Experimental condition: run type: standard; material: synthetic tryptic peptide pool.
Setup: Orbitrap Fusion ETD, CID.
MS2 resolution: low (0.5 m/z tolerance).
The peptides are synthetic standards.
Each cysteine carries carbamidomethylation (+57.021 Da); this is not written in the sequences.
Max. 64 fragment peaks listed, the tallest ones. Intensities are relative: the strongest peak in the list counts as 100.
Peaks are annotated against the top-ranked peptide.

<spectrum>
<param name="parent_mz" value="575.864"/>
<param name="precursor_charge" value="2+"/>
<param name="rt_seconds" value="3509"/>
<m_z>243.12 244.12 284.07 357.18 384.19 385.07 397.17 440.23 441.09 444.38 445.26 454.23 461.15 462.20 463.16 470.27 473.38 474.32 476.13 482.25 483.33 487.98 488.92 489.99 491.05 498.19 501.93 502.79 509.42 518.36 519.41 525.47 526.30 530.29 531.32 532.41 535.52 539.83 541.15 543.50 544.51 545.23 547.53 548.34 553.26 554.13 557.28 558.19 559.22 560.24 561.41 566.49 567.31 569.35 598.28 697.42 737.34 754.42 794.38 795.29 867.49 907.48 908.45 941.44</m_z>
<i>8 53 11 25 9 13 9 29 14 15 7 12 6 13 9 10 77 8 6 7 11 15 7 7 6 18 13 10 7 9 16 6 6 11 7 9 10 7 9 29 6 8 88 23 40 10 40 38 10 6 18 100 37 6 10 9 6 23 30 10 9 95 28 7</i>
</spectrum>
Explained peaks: 244.12: y2, 284.07: b2, 357.18: y3, 397.17: b3, 454.23: b4, 470.27: y4, 553.26: b5, 554.13: b5 M+1, 566.49: p-18^2, 598.28: y5, 697.42: y6, 737.34: y7-17, 754.42: y7, 794.38: b7, 795.29: b7 M+1, 867.49: y8, 907.48: b8, 908.45: b8 M+1
Best candidate: (ac)-LQLGVQLLPK (90%)
Theoretical neutral mass: 1149.7121 Da
Bonds covered: 7 of 9
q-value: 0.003